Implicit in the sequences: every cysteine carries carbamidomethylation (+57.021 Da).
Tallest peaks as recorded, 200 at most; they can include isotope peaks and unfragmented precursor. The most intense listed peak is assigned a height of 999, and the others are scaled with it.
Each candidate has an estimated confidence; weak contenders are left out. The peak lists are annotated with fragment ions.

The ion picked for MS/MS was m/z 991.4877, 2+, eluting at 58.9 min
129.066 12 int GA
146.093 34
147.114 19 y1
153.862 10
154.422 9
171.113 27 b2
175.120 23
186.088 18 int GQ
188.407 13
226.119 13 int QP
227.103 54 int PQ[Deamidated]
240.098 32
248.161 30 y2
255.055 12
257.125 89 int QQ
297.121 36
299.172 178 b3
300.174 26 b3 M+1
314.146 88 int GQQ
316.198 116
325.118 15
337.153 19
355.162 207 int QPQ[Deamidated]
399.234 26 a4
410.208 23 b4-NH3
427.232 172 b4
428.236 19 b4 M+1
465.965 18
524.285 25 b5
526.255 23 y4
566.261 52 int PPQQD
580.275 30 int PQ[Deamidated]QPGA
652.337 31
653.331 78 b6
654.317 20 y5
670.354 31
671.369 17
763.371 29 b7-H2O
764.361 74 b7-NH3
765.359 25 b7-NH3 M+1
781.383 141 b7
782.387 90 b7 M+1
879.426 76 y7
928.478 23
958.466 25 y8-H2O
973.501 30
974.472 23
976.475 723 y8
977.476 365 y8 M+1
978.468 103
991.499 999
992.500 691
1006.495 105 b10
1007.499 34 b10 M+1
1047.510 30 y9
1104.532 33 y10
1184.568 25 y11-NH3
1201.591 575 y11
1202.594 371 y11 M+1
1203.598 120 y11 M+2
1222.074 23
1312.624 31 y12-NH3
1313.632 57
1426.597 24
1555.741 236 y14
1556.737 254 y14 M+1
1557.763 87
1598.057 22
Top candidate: IGQQPQ[Deamidated]QPGAPPQQDYTK
Match probability: 0.60
Alternatives: IGQQPQQ[Deamidated]PGAPPQQDYTK (prob. 0.40)
Measured neutral mass: 1980.961 Da

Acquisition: Source organism: Homo sapiens. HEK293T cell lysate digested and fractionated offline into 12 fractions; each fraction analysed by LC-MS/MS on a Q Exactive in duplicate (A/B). Sample conditions: strain: HEK293T; material: cells; method: Q Exactive, data-dependent MS/MS. Protease used: trypsin. Fragmentation used: HCD.